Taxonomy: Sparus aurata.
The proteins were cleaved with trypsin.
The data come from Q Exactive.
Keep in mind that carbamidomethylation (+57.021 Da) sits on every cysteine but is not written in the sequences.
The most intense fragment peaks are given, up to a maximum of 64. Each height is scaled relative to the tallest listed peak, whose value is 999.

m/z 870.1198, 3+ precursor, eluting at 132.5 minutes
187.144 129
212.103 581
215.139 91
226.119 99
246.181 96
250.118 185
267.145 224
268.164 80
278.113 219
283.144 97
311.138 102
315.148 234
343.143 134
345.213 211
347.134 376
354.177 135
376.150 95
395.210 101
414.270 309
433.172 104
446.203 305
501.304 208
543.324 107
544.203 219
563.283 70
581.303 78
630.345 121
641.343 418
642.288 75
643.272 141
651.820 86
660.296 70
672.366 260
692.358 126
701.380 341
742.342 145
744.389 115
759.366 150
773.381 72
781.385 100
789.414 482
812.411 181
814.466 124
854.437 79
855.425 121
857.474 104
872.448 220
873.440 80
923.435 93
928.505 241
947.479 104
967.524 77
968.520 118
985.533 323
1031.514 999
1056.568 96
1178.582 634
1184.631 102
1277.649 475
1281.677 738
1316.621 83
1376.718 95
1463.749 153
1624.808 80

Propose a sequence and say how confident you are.
QGPYDVVLLPGGMPGAQNLAESPAVK
Assignment confidence: 99%

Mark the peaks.
y2 +VK 246.18
y4 +PA 414.27
y5 +S 501.30
y6 +E 630.35
y7 +A 701.38
y8 +L 814.47
y9 +N 928.51
y10 +Q 1056.57
y12 +GA 1184.63
y13 +P 1281.68
y13^2+ 641.34
y17^2+ 812.41
b4 446.20
b6 +DV 660.30
b7 +V 759.37
b8 +L 872.45
b9 +L 985.53
b5-NH3 544.20
b6-H2O 642.29
b6-NH3 643.27
b7-NH3 742.34
b8-H2O 854.44
b8-NH3 855.43
b9-H2O 967.52
internal PGG 212.10
internal PGA 226.12
internal LPG 268.16
internal PGGM 343.14
internal PGAQ 354.18
internal PYD 376.15
internal GPYD 433.17
internal PGAQNL 581.30

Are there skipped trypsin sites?
None.

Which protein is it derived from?
protein deglycase (PARK7, A0A671VZE2), residues 64 to 89.

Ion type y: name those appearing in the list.
y2, y4, y5, y6, y7, y8, y9, y10, y12, y13 and y17.

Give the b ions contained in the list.
b4, b6, b7, b8 and b9.